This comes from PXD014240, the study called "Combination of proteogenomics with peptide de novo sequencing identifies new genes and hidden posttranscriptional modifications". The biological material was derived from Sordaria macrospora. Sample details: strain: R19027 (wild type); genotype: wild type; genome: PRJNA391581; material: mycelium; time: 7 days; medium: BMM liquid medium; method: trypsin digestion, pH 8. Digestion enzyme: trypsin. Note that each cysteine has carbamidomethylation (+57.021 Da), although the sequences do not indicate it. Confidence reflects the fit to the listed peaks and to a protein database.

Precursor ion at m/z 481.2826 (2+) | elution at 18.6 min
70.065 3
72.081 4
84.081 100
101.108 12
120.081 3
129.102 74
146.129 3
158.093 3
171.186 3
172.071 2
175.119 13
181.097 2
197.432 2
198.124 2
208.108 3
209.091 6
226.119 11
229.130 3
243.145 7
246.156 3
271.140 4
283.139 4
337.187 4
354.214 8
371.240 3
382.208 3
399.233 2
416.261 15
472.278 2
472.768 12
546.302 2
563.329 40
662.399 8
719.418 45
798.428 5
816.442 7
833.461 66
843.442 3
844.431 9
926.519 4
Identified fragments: 175.119 -> y1, 246.156 -> y2, 416.261 -> y4, 563.329 -> y5, 662.399 -> y6, 719.418 -> y7, 833.461 -> y8, 243.145 -> b2, 399.233 -> b4, 546.302 -> b5, 158.093 -> y1-NH3, 229.130 -> y2-NH3, 816.442 -> y8-NH3, 226.119 -> b2-NH3, 283.139 -> b3-NH3, 382.208 -> b4-NH3, 101.108 -> a1, 371.240 -> a4, 472.278 -> parent-H2O(2+), 472.768 -> parent-NH3(2+), 172.071 -> internal-NG, 271.140 -> internal-NGV, 72.081 -> V immonium, 84.081 -> K-NH3 immonium, 120.081 -> F immonium
Assignment: KNGVFGLAR
ID confidence: 99%
Lower-ranked matches: nothing close
Mods: none | Calculated monoisotopic mass: 960.5505 Da | Intensity explained: 74% | Cleavages seen: 7 of 8 | Protein: Phosphoglucomutase (SMACR_04221, A0A8S8ZTC5) | Location: 315-323 | Measured neutral mass: 960.551 Da